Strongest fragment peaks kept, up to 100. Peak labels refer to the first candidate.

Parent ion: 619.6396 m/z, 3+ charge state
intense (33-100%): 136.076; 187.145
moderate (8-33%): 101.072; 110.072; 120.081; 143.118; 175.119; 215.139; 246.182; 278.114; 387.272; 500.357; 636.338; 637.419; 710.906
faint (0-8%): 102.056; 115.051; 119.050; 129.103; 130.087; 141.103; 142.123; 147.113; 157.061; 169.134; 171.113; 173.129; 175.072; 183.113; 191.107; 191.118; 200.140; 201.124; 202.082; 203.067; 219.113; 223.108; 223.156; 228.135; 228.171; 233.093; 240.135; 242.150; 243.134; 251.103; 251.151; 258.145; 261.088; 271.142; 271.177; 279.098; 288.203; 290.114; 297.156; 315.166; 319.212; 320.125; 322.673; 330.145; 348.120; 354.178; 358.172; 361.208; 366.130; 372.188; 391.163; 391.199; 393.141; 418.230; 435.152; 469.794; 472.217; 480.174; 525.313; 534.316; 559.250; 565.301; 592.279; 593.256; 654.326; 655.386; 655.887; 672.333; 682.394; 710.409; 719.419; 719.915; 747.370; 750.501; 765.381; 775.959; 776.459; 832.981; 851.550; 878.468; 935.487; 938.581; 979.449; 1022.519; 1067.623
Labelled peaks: {"147.113": "y1 +K", "246.182": "y2 +V", "361.208": "y3 +D", "418.230": "y4 +G", "565.301": "y5 +F", "636.338": "y6 +A", "765.381": "y7 +E", "878.468": "y8 +L", "935.487": "y9 +G", "1022.519": "y10 +S", "358.172": "b2 +DK[GG]", "472.217": "b3 +N", "559.250": "b4 +S", "672.333": "b5 +I", "979.449": "b8 +YSG", "129.103": "y1-H2O", "130.087": "y1-NH3", "228.171": "y2-H2O", "747.370": "y7-H2O", "654.326": "b5-H2O", "240.135": "internal-SGL-H2O", "258.145": "internal-SGL", "297.156": "internal-NSI-H2O", "315.166": "internal-NSI", "320.125": "internal-FGD", "391.163": "internal-AFGD", "102.056": "imm(E)", "120.081": "imm(F)", "136.076": "imm(Y)"}
Peptide call: DK[GG]NSIYSGLEAFGDVK (0.99)
Chemical formula: C81H125N21O29; Calculated monoisotopic mass: 1855.8952 Da; Mass error: +0.9 ppm; Share of listed intensity explained: 32%; Cleavages seen: 14 of 15; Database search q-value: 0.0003; Protein match: Hydroxymethylglutaryl-CoA synthase, cytoplasmic (HMGCS1, Q01581); Position in protein: 290-305; Measured neutral mass: 1855.897 Da; Stretches of unproven order: D1-K2

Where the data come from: The sample analysed here came from Homo sapiens. The digestion used trypsin. Instrument: Q Exactive (fragmentation by HCD).